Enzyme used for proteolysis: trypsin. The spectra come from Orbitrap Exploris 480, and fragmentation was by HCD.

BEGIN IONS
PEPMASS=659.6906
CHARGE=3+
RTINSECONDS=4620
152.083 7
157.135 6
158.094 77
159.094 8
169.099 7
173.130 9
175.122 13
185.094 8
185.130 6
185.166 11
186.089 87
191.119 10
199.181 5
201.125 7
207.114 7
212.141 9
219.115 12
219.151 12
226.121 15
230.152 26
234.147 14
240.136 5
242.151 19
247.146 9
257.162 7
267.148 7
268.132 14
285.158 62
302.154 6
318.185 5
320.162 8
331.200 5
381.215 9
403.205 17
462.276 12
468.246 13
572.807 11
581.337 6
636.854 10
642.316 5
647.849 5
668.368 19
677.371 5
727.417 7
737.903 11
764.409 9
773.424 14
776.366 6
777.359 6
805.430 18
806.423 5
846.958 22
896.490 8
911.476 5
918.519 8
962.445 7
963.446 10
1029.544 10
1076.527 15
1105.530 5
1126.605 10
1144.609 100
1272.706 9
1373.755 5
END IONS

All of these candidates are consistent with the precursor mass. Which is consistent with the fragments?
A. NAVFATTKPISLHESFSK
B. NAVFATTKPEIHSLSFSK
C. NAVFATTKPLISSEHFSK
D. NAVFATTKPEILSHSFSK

Which one? B, NAVFATTKPEIHSLSFSK. Matched b and y ion counts: 14 for A, 18 for B, 13 for C and 16 for D.

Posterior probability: 0.99
Peak identities: 158.094 = a2, 173.130 = SL-CO internal, 186.089 = b2, 191.119 = FA-CO internal, 201.125 = SL internal, 212.141 = TK-H2O internal, 219.115 = FA internal, 219.151 = VF-CO internal, 230.152 = TK internal, 234.147 = y2, 247.146 = VF internal, 257.162 = a3, 267.148 = b3-H2O, 268.132 = b3-NH3, 285.158 = b3, 302.154 = FAT-H2O internal, 318.185 = AVF internal, 320.162 = FAT internal, 331.200 = TTK internal, 381.215 = y3, 468.246 = y4, 572.807 = y10²⁺, 581.337 = y5, 636.854 = y11²⁺, 668.368 = y6, 677.371 = PEIHSL internal, 737.903 = y13²⁺, 764.409 = y14-H2O²⁺, 773.424 = y14²⁺, 805.430 = y7, 846.958 = y15²⁺, 896.490 = y16²⁺, 918.519 = y8, 1029.544 = y9-H2O, 1126.605 = y10-H2O, 1144.609 = y10, 1272.706 = y11, 1373.755 = y12